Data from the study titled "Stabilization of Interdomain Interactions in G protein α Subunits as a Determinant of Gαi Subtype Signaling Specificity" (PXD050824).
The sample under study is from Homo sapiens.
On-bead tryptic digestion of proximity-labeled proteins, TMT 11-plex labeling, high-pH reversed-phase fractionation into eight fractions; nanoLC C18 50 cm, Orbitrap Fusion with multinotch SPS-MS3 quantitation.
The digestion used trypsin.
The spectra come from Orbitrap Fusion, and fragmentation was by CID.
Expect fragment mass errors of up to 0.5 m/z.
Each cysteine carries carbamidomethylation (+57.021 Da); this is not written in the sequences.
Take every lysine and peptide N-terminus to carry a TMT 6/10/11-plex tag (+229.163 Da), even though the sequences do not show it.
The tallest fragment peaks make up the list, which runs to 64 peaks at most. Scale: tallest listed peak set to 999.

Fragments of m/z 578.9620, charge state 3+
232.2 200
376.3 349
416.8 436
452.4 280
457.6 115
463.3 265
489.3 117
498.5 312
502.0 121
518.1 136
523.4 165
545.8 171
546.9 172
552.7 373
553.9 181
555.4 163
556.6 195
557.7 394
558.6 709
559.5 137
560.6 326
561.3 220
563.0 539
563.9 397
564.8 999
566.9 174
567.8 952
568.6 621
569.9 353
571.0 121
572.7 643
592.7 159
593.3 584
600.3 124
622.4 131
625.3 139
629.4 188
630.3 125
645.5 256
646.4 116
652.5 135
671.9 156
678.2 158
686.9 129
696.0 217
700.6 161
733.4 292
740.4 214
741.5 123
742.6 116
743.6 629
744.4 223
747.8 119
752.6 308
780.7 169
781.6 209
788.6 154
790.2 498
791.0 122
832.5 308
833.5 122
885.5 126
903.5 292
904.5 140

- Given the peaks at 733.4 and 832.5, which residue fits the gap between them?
  The gap is 99.1, which matches valine (V), residue mass 99.1.

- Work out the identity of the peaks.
  232.2 y2 +GR | 593.3 y5 +M[Oxidation]TL | 740.4 y6 +F | 903.5 y7 +Y | 452.4 y7²⁺ | 502.0 y8²⁺ +V | 518.1 b4 | 733.4 b6 +SQ | 832.5 b7 +V | 416.8 b7²⁺ | 498.5 b8²⁺ +Y | 645.5 b10²⁺ +FM[Oxidation] | 696.0 b11²⁺ +T | 752.6 b12²⁺ +L | 563.0 b9-H2O²⁺ | 743.6 b12-H2O²⁺ | 741.5 y6 isotope | 833.5 b7 isotope | 904.5 y7 isotope

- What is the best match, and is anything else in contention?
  {"SGGSSQVYFM[Oxidation]TLGR": "99%"}

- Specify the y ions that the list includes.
  y2, y5, y6, y7 and y8.